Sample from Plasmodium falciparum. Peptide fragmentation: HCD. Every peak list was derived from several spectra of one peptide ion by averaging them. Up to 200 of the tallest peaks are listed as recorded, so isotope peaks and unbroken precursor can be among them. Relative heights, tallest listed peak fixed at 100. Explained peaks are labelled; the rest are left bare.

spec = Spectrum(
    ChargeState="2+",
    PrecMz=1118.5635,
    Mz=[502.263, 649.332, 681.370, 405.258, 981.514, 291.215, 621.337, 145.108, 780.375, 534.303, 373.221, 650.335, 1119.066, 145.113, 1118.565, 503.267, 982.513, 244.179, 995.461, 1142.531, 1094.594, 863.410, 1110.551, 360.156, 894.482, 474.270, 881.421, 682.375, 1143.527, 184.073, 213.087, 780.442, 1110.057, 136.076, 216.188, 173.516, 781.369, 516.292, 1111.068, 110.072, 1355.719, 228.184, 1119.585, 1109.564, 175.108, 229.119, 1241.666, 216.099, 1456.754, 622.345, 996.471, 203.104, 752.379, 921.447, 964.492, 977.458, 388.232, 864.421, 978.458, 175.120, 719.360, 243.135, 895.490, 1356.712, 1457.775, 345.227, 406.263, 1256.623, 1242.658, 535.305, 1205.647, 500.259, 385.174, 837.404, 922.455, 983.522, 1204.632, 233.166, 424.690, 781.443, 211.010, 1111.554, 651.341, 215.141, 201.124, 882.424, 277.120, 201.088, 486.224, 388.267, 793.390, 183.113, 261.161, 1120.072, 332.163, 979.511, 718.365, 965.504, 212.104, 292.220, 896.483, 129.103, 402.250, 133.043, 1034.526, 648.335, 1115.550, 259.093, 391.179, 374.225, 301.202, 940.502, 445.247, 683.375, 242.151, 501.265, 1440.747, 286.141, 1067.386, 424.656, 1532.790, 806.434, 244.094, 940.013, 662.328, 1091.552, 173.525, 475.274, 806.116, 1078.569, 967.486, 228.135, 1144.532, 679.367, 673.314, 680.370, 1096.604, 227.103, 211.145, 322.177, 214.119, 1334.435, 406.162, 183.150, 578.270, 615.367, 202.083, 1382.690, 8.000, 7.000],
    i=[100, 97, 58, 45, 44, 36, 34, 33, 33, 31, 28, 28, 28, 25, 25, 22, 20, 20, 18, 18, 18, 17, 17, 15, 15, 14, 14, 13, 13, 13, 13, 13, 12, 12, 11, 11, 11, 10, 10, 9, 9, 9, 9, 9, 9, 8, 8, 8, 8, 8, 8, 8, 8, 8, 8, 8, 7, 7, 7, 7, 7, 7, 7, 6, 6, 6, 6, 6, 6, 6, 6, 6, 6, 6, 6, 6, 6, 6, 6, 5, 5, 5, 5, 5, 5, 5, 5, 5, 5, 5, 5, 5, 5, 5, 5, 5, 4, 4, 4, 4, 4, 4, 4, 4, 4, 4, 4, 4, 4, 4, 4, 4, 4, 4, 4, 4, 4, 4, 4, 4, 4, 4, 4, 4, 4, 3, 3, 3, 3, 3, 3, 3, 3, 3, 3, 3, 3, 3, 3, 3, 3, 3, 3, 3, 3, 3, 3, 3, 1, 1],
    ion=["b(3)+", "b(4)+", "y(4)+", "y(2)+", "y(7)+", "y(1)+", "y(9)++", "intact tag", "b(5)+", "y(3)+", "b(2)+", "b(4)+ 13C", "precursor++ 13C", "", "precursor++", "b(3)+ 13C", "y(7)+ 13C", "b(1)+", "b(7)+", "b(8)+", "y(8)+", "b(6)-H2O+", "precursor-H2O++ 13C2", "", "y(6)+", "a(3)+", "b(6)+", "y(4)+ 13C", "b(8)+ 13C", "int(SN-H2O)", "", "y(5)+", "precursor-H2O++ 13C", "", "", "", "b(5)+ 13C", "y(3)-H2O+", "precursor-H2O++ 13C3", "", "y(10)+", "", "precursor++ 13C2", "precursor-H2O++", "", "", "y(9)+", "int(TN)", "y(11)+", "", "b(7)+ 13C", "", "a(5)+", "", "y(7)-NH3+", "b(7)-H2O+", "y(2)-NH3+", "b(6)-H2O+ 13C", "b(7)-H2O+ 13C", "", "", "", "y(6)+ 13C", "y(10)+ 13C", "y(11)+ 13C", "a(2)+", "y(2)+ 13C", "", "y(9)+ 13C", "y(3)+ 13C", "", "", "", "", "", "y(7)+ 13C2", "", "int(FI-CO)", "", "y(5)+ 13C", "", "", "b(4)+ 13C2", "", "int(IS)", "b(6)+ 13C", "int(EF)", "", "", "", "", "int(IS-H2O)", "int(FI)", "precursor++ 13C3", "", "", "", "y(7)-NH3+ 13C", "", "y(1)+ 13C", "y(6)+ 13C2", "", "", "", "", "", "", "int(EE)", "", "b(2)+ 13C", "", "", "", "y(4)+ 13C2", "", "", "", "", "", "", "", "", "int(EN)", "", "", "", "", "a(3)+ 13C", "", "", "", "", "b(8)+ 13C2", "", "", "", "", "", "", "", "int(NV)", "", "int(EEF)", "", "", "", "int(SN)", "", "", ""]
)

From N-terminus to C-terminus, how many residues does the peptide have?
Number of residues: 16.

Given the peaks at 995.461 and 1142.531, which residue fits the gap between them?
Observed difference: 147.070. Matching residue: phenylalanine (F). Residue mass: 147.068.

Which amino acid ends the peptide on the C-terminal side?
Lysine, K.

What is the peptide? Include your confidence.
- (+144.10)-VEEFMTNFISNVFENK(+144.10), 0.99

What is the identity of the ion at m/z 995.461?
The ion b(7)+ gives the peak at m/z 995.461; it corresponds to the first 7 residues (VEEFMTN), charge 1+.

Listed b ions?
b1, b2, b3, b4, b5, b6, b7 and b8.

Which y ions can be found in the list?
y1, y2, y3, y4, y5, y6, y7, y8, y9, y10 and y11.